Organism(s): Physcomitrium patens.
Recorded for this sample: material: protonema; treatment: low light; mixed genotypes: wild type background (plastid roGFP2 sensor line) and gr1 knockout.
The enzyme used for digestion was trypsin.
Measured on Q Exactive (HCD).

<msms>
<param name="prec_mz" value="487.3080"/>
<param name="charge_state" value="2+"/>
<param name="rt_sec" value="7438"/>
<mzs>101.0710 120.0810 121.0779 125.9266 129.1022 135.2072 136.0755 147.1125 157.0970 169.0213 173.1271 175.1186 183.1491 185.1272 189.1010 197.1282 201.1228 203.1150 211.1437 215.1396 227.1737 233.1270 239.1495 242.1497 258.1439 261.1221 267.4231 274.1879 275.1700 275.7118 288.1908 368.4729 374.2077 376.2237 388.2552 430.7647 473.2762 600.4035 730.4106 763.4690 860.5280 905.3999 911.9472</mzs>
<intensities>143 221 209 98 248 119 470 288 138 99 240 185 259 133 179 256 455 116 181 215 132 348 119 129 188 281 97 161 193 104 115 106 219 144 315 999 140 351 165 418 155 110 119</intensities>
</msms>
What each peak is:
ion	m/z
immonium Q	101.0710
y1-H2O	129.1022
immonium Y	136.0755
y1	147.1125
a2	183.1491
b2	211.1437
internal PY-CO	233.1270
internal IQ	242.1497
y2-NH3	258.1439
internal PY	261.1221
y2	275.1700
b3	374.2077
internal YIV	376.2237
y3	388.2552
y7²⁺	430.7647
internal PYIV	473.2762
y5	600.4035
y6	763.4690
y7	860.5280
Proposed peptide: LPYIVIQK
Match probability: 99%
Elemental formula: C48H80N10O11; Calculated monoisotopic mass: 972.6008 Da; Precursor error: +0.7 ppm; Intensity explained: 58%; Bond coverage: 6 of 7; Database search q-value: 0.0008; Measured neutral mass: 972.601 Da; Order not shown by the fragments: I4-V5